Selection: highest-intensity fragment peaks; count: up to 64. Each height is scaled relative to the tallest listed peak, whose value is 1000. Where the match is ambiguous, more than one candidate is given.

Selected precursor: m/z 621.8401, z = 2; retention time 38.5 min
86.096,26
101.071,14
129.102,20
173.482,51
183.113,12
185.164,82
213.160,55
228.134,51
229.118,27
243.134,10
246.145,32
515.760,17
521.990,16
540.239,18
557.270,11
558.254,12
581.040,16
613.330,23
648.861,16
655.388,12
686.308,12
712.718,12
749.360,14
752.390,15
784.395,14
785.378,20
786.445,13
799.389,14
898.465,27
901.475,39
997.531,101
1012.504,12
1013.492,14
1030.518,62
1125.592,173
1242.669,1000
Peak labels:
246.15	y2 +QV
786.45	y7
901.48	y8 +D
1030.52	y9 +E
515.76	y9++
213.16	b2 +VL
898.47	b8
997.53	b9 +V
1125.59	b10 +Q
228.13	y2-H2O
229.12	y2-NH3
1012.50	y9-H2O
1013.49	y9-NH3
752.39	b7-H2O
185.16	a2
613.33	parent-NH3++
1242.67	parent
86.10	imm(L/I)
101.07	imm(Q)
Best match: VLEDGKQQVQV
Probability correct: 99%
Modifications: none
Calculated mass: 1241.6616 Da
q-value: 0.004
Measured neutral mass: 1241.666 Da

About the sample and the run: Organism(s): Homo sapiens. Conditions of this sample: run type: fraction series; strain: SK-N-MC expressing HLA-A*02:01; material: cells; health: Ewing sarcoma; treatment: untreated; extract: HLA class I peptides (bb7.2 immunoprecipitation); fraction: 2. Prep note: protease digestion skipped. Spectrometer: Orbitrap Fusion.